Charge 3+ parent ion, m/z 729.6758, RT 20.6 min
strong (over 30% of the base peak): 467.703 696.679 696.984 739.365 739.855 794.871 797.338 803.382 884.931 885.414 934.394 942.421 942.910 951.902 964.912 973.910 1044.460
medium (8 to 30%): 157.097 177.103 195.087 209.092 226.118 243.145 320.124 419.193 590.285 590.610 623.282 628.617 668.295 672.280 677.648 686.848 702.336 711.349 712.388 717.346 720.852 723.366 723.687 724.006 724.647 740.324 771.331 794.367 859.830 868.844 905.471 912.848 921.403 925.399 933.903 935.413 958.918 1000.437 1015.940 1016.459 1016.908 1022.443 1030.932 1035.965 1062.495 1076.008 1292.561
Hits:
* VGFDYQGKTEKHESQRDY	high
Mods: none | Elemental formula: C95H139N27O33 | Monoisotopic mass: 2186.0029 Da | Share of listed intensity explained: 41%
Identified fragments: b2 (157.097), int. GFD (320.124), b4 (419.193), y7^2+ (467.703), y15^3+ (628.617), y5 (668.295), y16^3+ (677.648), b12-H2O^2+ (686.848), y11-NH3^2+ (702.336), precursor-NH3^3+ (724.006), y12^2+ (739.365), y13-H2O^2+ (794.367), b14-H2O^2+ (794.871), y6 (797.338), y13^2+ (803.382), y14^2+ (884.931), y15-NH3^2+ (933.903), y7 (934.394), y15^2+ (942.421), y17-NH3^2+ (1035.965), y17^2+ (1044.460), y8 (1062.495), y10 (1292.561)

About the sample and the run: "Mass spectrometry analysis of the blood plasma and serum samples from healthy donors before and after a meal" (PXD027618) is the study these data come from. Sample organism: Homo sapiens. Sample details: material: blood serum; clinical group: healthy; extract: endogenous peptides (below 10 kDa ultrafiltrate, C18 desalted). There was no protease digestion in this experiment. The instrument in this experiment was Q Exactive HF.